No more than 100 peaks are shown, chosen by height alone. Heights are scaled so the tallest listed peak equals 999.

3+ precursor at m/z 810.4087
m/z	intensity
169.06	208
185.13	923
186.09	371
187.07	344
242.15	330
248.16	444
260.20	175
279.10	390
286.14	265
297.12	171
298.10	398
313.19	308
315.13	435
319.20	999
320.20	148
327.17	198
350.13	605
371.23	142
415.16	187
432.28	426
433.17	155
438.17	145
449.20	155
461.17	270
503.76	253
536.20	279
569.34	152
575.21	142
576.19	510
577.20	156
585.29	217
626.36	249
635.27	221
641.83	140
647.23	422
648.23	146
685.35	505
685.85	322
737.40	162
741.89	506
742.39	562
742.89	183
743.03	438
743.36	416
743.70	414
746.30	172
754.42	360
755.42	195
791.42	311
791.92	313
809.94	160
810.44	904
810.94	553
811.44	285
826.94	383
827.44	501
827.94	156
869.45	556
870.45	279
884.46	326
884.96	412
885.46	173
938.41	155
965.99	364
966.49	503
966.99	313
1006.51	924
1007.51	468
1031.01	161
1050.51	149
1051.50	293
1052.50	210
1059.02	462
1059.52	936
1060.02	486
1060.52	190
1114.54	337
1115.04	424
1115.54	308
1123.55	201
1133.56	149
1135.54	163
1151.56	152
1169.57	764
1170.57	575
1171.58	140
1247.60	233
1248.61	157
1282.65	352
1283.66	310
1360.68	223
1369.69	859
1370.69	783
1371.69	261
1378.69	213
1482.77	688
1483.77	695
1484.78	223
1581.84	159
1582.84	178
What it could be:
* ALQGEYDAVLSLYHDQGHIATK	99%
Elemental formula: C108H165N29O35
Calculated mass: 2428.2023 Da
Precursor error: +0.8 ppm
Bond coverage: 18 of 21
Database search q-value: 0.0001
Protein match: 4-hydroxythreonine-4-phosphate dehydrogenase (pdxA, B5Y706)
Precursor neutral mass: 2428.204 Da
Residues whose order the peaks leave open: A1-L2, G4-E5, T21-K22
Interpreted peaks: 169.06 = internal GE-H2O, 185.13 = b2, 186.09 = internal QG, 187.07 = internal GE, 242.15 = internal LQ, 248.16 = y2, 279.10 = internal YD, 286.14 = internal DAV, 297.12 = internal QGE-H2O, 313.19 = b3, 315.13 = internal QGE, 319.20 = y3, 320.20 = y3 iso1, 350.13 = internal GEY, 371.23 = internal AVLS, 432.28 = y4, 438.17 = internal HDQG, 449.20 = internal YDAV, 503.76 = y9 2+, 569.34 = y5, 585.29 = y10 2+, 626.36 = y6, 641.83 = y11 2+, 685.35 = y12 2+, 685.85 = y12 2+ iso1, 741.89 = y13 2+, 742.39 = y13 2+ iso1, 742.89 = y13 2+ iso2, 754.42 = y7, 755.42 = y7 iso1, 791.42 = y14 2+, 791.92 = y14 2+ iso1, 826.94 = y15 2+, 827.44 = y15 2+ iso1, 827.94 = y15 2+ iso2, 869.45 = y8, 870.45 = y8 iso1, 884.46 = y16 2+, 884.96 = y16 2+ iso1, 885.46 = y16 2+ iso2, 965.99 = y17 2+, 966.49 = y17 2+ iso1, 966.99 = y17 2+ iso2, 1006.51 = y9, 1007.51 = y9 iso1, 1050.51 = y19-NH3 2+, 1059.02 = y19 2+, 1059.52 = y19 2+ iso1, 1060.02 = y19 2+ iso2, 1060.52 = y19 2+ iso3, 1114.54 = y20-NH3 2+, 1115.04 = y20-NH3 2+ iso1, 1115.54 = y20-NH3 2+ iso2, 1151.56 = y10-H2O, 1169.57 = y10, 1170.57 = y10 iso1, 1171.58 = y10 iso2, 1282.65 = y11, 1283.66 = y11 iso1, 1369.69 = y12, 1370.69 = y12 iso1, 1371.69 = y12 iso2, 1482.77 = y13, 1483.77 = y13 iso1, 1484.78 = y13 iso2, 1581.84 = y14, 1582.84 = y14 iso1

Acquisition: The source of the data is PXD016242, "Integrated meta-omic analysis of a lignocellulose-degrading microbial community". Digestion was done with trypsin. The instrument was Q Exactive, and the fragmentation method was HCD.